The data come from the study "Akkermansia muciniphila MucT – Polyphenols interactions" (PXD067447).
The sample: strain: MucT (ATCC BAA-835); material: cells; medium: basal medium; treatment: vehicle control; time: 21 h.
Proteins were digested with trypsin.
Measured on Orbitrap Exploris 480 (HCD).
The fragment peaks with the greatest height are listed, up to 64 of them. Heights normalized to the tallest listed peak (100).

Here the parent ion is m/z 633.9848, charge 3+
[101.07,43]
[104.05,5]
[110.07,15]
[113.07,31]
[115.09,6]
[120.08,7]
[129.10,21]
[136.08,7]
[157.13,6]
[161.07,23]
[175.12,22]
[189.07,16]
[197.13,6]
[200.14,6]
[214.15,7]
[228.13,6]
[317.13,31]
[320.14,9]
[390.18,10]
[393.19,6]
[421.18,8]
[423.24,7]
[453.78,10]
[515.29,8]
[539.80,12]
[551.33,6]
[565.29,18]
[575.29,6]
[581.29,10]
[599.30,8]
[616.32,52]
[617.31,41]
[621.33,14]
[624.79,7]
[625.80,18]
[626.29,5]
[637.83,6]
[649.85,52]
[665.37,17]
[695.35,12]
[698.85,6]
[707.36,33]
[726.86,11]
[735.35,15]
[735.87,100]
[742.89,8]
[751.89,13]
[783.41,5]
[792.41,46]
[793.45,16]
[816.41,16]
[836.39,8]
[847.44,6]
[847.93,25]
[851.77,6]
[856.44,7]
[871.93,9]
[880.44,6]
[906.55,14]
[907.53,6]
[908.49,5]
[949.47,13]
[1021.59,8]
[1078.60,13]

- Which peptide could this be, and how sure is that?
  1. GMQLGN[+0.9840]GYGDLKNKTFR, secure

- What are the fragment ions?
  immonium Q at 101.07; immonium M at 104.05; immonium F at 120.08; immonium Y at 136.08; a2 at 161.07; y1 at 175.12; b2 at 189.07; b3 at 317.13; y3 at 423.24; y7++ at 453.78; y9++ at 539.80; y4 at 551.33; y10++ at 621.33; y11++ at 649.85; y5 at 665.37; y12++ at 707.36; y13-H2O++ at 726.86; y13++ at 735.87; y14-H2O++ at 783.41; y14++ at 792.41; y15-H2O++ at 847.44; y15-NH3++ at 847.93; y15++ at 856.44; y7 at 906.55; y8 at 1021.59; y9 at 1078.60

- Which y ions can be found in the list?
  y1, y3, y4, y5, y7, y8, y9, y10, y11, y12, y13, y14 and y15.

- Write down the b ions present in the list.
  b2 and b3.